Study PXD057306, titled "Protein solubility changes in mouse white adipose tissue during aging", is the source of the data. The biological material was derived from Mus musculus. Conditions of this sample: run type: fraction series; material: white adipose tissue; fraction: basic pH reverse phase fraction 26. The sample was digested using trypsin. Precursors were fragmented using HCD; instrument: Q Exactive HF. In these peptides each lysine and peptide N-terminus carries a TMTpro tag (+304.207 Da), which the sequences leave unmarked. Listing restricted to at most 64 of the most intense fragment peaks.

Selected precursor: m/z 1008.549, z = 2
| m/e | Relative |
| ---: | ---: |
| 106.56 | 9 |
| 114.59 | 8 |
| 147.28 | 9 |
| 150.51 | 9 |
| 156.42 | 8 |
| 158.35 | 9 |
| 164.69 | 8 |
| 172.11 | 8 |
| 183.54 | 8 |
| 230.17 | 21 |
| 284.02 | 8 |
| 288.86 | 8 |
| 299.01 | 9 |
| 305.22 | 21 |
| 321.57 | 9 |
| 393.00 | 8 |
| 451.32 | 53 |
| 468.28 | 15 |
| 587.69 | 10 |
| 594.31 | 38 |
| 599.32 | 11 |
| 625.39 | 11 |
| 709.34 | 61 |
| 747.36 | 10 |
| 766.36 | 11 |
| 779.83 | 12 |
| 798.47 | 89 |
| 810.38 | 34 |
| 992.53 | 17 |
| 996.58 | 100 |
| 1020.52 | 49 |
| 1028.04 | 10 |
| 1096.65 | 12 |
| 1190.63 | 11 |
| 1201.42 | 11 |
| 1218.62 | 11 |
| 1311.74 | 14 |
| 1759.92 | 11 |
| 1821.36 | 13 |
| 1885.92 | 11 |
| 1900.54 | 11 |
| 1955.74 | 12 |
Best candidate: SSDDTPLPTPSYK, probability 99%
Formula: C77[13C]14H144N16[15N]4O30
Backbone bonds with an ion: 6 of 12
Observed mass: 2015.083 Da
Residues the ladder does not order: S1-D3, P6-L7, P8-T9, P10-Y12
Marked peaks: 451.32: y1; 798.47: y4; 996.58: y6; 594.31: b3; 709.34: b4; 810.38: b5; 1020.52: b7; 1218.62: b9; 992.53: a7; 1190.63: a9; 305.22: intact tag